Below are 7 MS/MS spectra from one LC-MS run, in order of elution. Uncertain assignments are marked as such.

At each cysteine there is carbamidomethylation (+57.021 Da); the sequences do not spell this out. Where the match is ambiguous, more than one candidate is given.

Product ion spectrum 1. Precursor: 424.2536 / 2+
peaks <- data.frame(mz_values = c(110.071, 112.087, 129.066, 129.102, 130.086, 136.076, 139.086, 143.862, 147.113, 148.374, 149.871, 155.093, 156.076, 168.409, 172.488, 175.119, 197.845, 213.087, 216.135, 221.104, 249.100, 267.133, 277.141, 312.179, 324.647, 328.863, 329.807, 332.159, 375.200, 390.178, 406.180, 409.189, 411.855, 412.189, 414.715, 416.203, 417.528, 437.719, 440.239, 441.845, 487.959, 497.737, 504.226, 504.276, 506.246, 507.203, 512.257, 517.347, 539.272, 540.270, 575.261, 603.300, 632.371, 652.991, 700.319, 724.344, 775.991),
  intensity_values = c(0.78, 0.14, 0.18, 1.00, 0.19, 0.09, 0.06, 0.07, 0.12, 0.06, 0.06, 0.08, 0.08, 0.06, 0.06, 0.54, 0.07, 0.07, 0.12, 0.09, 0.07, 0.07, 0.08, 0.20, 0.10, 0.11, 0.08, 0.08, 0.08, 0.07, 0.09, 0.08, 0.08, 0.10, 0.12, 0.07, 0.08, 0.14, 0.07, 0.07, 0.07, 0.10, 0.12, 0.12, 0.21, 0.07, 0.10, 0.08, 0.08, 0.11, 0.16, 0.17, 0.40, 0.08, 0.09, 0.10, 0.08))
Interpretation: no peptide assigned

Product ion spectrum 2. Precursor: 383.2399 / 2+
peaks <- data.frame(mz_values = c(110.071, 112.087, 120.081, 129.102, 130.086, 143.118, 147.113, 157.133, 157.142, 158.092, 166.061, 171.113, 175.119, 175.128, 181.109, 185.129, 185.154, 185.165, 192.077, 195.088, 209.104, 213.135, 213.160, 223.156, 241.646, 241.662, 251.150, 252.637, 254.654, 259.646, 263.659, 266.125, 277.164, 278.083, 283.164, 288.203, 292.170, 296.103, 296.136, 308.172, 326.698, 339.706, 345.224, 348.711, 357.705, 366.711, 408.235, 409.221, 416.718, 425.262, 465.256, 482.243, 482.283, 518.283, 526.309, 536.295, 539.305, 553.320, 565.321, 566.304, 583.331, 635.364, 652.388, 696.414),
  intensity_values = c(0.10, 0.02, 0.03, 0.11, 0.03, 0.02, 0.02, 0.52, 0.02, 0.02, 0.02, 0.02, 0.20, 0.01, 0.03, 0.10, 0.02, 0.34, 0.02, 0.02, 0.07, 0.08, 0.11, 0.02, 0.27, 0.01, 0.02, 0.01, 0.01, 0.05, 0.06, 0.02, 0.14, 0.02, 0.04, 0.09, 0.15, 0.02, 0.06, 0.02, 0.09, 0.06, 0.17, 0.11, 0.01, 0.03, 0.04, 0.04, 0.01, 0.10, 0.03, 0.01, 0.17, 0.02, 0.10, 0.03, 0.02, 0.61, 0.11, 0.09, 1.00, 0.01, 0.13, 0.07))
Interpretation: LVAHGIR - 0.95
Mods: none
Mass error: -0.6 ppm
Annotated peaks:
175.12	y1+
288.20	y2+
345.22	y3+
482.28	y4+
241.65	y4++
553.32	y5+
277.16	y5++
652.39	y6+
326.70	y6++
213.16	b2+
158.09	y1-NH3+
465.26	y4-NH3+
536.30	y5-NH3+
635.36	y6-NH3+
185.17	a2+
143.12	int(VA-CO)
171.11	int(VA)
181.11	int(AH-CO)
195.09	int(HG)
209.10	int(AH)
266.13	int(AHG)
308.17	int(VAH)
110.07	imm(H)
112.09	imm(R-NH3)

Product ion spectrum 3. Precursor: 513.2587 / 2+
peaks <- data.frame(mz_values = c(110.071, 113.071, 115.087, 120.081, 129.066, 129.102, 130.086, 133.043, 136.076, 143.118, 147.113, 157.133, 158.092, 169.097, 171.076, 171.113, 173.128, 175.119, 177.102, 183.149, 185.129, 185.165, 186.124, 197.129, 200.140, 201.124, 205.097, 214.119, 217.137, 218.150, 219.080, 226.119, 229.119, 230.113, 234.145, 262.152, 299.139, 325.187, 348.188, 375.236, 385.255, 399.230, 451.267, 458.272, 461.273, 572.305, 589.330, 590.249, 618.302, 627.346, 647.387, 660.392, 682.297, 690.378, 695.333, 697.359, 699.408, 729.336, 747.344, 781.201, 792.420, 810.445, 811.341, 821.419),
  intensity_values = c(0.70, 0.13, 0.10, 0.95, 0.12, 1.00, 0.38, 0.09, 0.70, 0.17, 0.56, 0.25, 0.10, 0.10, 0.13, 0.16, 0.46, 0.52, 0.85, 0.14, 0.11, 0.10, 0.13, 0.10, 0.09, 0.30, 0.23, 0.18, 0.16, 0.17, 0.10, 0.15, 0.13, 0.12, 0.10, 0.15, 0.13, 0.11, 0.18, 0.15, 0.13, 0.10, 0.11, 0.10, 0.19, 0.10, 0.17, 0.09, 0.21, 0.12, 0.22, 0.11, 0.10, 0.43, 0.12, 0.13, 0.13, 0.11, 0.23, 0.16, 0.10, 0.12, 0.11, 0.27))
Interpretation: GFMTQLNSK - 0.99
Mods: none
Mass error: +1.6 ppm
Annotated peaks:
147.11	y1+
234.15	y2+
348.19	y3+
461.27	y4+
589.33	y5+
690.38	y6+
821.42	y7+
205.10	b2+
129.10	y1-H2O+
130.09	y1-NH3+
572.31	y5-NH3+
177.10	a2+
120.08	imm(F)

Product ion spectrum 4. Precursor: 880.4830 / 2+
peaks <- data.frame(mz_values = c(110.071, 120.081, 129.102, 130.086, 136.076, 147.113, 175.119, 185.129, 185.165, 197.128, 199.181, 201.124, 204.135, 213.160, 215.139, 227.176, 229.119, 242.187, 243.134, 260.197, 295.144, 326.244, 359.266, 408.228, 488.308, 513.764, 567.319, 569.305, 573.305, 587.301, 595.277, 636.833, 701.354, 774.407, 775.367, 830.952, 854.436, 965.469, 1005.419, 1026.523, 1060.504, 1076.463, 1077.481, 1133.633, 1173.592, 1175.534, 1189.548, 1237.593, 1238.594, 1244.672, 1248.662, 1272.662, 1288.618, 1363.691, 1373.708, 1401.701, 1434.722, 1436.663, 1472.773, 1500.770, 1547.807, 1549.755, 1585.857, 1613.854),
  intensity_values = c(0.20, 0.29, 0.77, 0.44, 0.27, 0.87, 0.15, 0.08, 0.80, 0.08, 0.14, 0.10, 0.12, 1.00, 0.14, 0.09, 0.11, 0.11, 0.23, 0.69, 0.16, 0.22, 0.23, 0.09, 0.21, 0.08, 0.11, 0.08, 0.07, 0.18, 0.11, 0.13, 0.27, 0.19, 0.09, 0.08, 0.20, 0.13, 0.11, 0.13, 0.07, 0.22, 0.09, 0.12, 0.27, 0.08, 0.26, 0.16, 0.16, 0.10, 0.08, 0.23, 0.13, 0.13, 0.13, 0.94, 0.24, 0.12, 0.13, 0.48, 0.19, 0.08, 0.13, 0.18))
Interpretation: VLLADDNREFVEVLK - 0.99
Mods: none
Mass error: -0.1 ppm
Annotated peaks:
147.11	y1+
260.20	y2+
359.27	y3+
488.31	y4+
1133.63	y9+
567.32	y9++
1248.66	y10+
1363.69	y11+
1434.72	y12+
1547.81	y13+
774.41	y13++
830.95	y14++
213.16	b2+
326.24	b3+
1026.52	b9+
513.76	b9++
1173.59	b10+
587.30	b10++
1272.66	b11+
636.83	b11++
1401.70	b12+
701.35	b12++
1500.77	b13+
1613.85	b14+
129.10	y1-H2O+
130.09	y1-NH3+
242.19	y2-H2O+
185.17	a2+
1244.67	a11+
1373.71	a12+
1472.77	a13+
1585.86	a14+
185.13	int(LA)
199.18	int(LL-CO)
201.12	int(VE-CO)
227.18	int(LL)
229.12	int(VE)
120.08	imm(F)

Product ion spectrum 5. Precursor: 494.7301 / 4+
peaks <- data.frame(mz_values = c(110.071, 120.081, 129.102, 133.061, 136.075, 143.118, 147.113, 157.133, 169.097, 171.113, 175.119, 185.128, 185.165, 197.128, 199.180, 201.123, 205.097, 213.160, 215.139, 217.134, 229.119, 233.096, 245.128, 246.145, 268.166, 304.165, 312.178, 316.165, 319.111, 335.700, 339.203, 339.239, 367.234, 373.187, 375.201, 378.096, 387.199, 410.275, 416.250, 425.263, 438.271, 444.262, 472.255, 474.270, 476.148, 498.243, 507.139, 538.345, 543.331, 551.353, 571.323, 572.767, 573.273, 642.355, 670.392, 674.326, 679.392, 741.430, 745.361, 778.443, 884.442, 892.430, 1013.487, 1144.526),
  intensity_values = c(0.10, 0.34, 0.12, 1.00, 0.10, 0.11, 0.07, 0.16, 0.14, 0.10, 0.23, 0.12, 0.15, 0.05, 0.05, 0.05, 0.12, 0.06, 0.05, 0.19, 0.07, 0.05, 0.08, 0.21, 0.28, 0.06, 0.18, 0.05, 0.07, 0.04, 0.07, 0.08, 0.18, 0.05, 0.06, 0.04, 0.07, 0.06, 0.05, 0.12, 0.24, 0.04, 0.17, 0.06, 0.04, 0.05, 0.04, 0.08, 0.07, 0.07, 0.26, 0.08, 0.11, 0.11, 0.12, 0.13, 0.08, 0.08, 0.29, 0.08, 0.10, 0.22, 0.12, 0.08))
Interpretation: not identified

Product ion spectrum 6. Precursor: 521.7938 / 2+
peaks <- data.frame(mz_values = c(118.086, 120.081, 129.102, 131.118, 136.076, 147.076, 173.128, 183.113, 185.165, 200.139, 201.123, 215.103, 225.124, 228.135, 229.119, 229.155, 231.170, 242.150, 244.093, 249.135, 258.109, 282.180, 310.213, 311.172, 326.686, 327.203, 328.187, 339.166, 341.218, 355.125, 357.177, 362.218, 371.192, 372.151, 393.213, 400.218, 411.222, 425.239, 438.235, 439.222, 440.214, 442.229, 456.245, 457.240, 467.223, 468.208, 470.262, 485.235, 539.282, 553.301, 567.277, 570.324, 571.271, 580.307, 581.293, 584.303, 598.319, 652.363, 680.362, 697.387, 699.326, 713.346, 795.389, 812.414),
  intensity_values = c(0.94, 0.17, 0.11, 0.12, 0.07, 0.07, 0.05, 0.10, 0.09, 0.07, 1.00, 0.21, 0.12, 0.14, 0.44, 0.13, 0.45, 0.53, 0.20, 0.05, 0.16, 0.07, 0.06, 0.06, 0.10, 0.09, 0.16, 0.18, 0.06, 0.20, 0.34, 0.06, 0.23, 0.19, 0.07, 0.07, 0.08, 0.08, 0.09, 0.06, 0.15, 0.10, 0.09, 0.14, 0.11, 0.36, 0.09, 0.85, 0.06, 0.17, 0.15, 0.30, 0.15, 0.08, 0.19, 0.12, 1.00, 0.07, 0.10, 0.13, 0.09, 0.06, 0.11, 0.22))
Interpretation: IQENLVDLV - 0.98
Mods: none
Mass error: +2.3 ppm
Annotated peaks:
118.09	y1+
231.17	y2+
242.15	b2+
371.19	b3+
485.24	b4+
598.32	b5+
697.39	b6+
812.41	b7+
328.19	y3-H2O+
225.12	b2-NH3+
467.22	b4-H2O+
468.21	b4-NH3+
580.31	b5-H2O+
581.29	b5-NH3+
680.36	b6-NH3+
795.39	b7-NH3+
457.24	a4+
570.32	a5+
200.14	int(NL-CO)
201.12	int(DL-CO)
215.10	int(VD)
228.14	int(NL)
229.12	int(DL)
244.09	int(EN)
258.11	int(QE)
327.20	int(NLV)
339.17	int(ENL-H2O)
357.18	int(ENL)
372.15	int(QEN)
442.23	int(NLVD)
456.25	int(ENLV)

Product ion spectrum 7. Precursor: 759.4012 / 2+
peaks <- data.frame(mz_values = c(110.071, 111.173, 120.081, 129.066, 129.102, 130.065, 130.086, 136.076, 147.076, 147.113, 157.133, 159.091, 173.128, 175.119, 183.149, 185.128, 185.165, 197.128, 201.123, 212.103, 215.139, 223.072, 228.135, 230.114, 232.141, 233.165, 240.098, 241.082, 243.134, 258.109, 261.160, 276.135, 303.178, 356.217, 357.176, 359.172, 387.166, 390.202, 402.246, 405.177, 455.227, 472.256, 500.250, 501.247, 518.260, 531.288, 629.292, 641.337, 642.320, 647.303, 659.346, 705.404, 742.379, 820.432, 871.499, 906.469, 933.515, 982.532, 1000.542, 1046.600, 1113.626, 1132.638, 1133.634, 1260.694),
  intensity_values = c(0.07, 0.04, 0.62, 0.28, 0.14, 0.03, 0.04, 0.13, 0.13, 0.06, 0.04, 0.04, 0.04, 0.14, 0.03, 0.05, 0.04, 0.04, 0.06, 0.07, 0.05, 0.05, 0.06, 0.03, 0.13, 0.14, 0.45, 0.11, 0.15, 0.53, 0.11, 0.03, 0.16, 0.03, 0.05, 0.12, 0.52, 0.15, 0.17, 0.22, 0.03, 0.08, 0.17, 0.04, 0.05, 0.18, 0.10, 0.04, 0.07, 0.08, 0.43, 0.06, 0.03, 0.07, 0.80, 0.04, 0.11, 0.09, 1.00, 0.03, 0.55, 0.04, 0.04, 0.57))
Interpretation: unidentified

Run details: The protease here was trypsin. Acquisition details: instrument Orbitrap Exploris 480, fragmentation HCD.